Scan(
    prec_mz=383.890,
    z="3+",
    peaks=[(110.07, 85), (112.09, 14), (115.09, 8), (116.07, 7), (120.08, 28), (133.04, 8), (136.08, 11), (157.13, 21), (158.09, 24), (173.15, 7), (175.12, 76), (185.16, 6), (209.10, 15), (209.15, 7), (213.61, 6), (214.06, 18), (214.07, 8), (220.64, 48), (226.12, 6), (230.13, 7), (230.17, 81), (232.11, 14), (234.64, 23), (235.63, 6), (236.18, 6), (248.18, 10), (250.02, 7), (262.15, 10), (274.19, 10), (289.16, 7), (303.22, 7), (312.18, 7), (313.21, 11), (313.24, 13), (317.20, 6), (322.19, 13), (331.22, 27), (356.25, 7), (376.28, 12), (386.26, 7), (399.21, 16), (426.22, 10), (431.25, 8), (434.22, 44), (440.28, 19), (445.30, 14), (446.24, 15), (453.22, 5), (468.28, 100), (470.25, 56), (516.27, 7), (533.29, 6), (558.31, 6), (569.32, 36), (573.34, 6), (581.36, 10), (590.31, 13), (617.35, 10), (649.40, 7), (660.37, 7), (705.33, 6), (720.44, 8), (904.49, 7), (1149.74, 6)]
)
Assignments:
* 175.12 = y1+ +R
* 262.15 = y2+ +S
* 399.21 = y3+ +H
* 470.25 = y4+ +A
* 235.63 = y4++
* 569.32 = y5+ +V
* 331.22 = b1+ +(tmt)-T
* 468.28 = b2+ +H
* 234.64 = b2++
* 581.36 = b3+ +L
* 158.09 = y1-NH3+
* 453.22 = y4-NH3+
* 303.22 = a1+
* 440.28 = a2+
* 209.10 = int AH
* 110.07 = immonium H
* 112.09 = immonium R-NH3
* 230.17 = whole tag
Call: (tmt)-THLVAHSR
Certainty: highly likely, 90%
Chemical formula: C47[13C]4H85N16[15N]O13 | Intensity explained: 55% | Backbone bonds with an ion: 7 of 7 | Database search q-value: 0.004 | Taxon: Homo sapiens

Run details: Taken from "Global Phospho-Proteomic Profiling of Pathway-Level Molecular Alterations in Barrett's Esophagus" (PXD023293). Source organism: Homo sapiens. Sample details: material: esophageal biopsy; multiplexed: Barrett's esophagus, paired adjacent normal and non-Barrett's control biopsies. Protease: trypsin. Tandem mass spectra were obtained on Q Exactive HF-X. Peaks come from MaxQuant's processed lists, in which most multiply charged fragments are given as 1+.